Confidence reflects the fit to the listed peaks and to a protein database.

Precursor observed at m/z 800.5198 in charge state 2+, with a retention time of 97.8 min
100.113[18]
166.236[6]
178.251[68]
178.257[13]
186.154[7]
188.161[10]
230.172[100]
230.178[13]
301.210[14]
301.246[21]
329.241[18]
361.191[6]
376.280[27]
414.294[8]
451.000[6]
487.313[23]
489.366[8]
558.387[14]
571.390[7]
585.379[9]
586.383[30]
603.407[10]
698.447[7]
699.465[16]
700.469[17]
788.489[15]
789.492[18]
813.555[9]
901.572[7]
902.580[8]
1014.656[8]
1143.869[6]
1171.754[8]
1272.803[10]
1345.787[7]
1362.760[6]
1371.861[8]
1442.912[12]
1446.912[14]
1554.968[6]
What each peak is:
  376.280 y1 +K[TMT6plex]
  489.366 y2 +L
  603.407 y3 +N
  788.489 y5 +GQ
  901.572 y6 +L
  1014.656 y7 +L
  329.241 b1 +[TMT6plex]-V
  487.313 b3 +TG
  586.383 b4 +V
  699.465 b5 +L
  301.246 a1
  558.387 a4
  230.172 intact tag
Peptide: [TMT6plex]-VTGVLLGQNLK[TMT6plex] (99%)
Mods: a TMT 6/10/11-plex tag on the N-terminus and a TMT 6/10/11-plex tag on K11
Molecular formula: C67[13C]8H132N16[15N]2O19
Error: +7.8 ppm
Bonds covered: 8 of 10
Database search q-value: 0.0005
Taxon: Desulfitobacterium hafniense
Precursor neutral mass: 1599.025 Da
Order not shown by the fragments: T2-G3, G7-Q8

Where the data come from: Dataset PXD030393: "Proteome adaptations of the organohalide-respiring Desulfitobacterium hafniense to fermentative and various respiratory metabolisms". Organism(s): Desulfitobacterium hafniense DCB-2. Sample details: strain: DCB-2; material: cells; extract: OFF-Gel peptide fraction; fraction: 12. The digest was prepared with trypsin. Fragmentation: HCD; instrument: Orbitrap Fusion Lumos.